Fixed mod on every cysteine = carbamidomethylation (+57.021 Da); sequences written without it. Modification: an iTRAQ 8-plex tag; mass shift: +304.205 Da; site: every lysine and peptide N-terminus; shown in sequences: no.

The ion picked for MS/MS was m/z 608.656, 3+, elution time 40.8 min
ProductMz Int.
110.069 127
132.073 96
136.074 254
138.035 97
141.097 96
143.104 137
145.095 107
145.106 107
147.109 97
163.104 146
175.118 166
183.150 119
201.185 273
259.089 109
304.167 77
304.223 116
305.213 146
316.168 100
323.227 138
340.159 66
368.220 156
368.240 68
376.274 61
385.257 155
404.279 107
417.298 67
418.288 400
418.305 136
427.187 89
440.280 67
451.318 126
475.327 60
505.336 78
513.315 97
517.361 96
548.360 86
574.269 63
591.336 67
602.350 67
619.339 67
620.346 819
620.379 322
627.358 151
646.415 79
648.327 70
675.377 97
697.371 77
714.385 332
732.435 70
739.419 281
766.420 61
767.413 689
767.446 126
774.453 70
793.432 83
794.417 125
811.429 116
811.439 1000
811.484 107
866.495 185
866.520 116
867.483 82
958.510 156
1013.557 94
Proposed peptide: ISDFVFPSNQPLR (confidence 99%)
Mods: only the fixed ones; Calculated monoisotopic mass: 1822.9884 Da; Share of listed intensity explained: 51%; Precursor neutral mass: 1822.946 Da
Labelled peaks: 175.118 (y1), 385.257 (y3), 513.315 (y4), 627.358 (y5), 714.385 (y6), 811.439 (y7), 958.510 (y8), 418.305 (b1), 505.336 (b2), 620.346 (b3), 767.413 (b4), 866.495 (b5), 1013.557 (b6), 368.220 (y3-NH3), 697.371 (y6-NH3), 793.432 (y7-H2O), 794.417 (y7-NH3), 602.350 (b3-H2O), 739.419 (a4), 340.159 (internal NQP), 427.187 (internal PSNQ), 305.213 (tag ion)

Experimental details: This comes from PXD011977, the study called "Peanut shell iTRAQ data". Sample source (organism): Arachis hypogaea. Proteins were subjected to digestion with trypsin. Instrument used: TripleTOF 5600.